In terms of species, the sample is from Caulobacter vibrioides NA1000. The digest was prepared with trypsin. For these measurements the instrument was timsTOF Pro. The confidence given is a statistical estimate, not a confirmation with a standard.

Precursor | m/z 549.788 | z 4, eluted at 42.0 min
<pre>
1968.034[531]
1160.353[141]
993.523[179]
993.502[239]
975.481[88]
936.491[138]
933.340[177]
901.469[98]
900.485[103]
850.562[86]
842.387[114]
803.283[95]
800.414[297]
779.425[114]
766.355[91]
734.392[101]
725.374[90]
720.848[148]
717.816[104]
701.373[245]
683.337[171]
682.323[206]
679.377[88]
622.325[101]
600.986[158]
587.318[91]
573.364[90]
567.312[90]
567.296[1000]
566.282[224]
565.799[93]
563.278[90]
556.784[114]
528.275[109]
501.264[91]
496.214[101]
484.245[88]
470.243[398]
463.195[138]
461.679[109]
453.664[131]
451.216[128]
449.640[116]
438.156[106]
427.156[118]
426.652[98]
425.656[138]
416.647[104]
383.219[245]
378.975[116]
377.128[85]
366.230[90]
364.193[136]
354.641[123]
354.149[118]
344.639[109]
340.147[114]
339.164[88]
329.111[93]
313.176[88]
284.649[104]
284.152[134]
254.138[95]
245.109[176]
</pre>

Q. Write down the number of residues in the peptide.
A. Residues: 20.

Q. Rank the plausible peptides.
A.
  VEPASLDQLLHPTIDPSAHR [confident, 99%]

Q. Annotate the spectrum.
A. {"y5++": 284.152, "y3+": 383.219, "y4+": 470.243, "b5+": 484.245, "y10-H2O++": 556.784, "y10++": 565.799, "y5+": 567.296, "y11++": 622.325, "y6+": 682.323, "b13++": 701.373, "y13-NH3++": 734.392, "y14++": 800.414, "y16++": 900.485, "y9+": 993.502, "y18+": 1968.034}

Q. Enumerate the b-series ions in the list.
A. b5 and b13.